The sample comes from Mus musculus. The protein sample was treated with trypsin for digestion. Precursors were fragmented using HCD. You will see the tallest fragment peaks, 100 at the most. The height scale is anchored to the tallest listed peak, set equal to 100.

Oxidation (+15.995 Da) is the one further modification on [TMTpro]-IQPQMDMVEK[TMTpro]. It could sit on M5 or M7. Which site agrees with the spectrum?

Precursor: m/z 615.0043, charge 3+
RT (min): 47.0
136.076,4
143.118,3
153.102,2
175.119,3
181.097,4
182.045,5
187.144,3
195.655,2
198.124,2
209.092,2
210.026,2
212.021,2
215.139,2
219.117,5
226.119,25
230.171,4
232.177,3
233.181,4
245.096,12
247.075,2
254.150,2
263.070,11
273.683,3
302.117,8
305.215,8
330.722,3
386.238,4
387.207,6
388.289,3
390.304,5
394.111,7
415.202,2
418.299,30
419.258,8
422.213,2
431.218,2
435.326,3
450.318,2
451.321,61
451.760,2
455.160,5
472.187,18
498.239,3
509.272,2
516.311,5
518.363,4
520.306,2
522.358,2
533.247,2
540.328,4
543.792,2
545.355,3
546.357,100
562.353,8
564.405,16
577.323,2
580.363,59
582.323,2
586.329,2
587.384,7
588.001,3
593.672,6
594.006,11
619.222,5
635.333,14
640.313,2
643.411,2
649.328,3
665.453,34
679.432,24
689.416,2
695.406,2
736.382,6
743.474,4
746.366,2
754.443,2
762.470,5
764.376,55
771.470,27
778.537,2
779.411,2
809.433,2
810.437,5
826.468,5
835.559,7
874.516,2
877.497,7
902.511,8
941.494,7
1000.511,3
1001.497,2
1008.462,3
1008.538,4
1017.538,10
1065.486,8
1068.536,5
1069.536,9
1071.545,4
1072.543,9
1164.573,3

Placement on M7 fits b5 at 902.511, y5 at 941.494 and b6 at 1017.538; placement on M5 does not. It is on M7, making the peptide [TMTpro]-IQPQMDM[Oxidation]VEK[TMTpro].

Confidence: confident, 99%
Fragment ions: 451.32 y1; 580.36 y2; 679.43 y3; 826.47 y4; 941.49 y5; 1072.54 y6; 649.33 y8^2; 418.30 b1; 546.36 b2; 643.41 b3; 771.47 b4; 902.51 b5; 1017.54 b6; 1164.57 b7; 562.35 y2-H2O; 762.47 y4-CH4SO; 877.50 y5-CH4SO; 1008.54 y6-CH4SO; 754.44 b4-NH3; 1000.51 b6-NH3; 390.30 a1; 518.36 a2; 743.47 a4; 874.52 a5; 593.67 parent-CH4SO^3; 198.12 QP-CO internal; 226.12 QP internal; 247.08 MD internal; 263.07 DM[Oxidation] internal; 394.11 MDM[Oxidation] internal; 472.19 PQMD internal; 619.22 PQMDM[Oxidation] internal; 305.22 cleaved tag; 594.01 parent-CH4SO^3 13C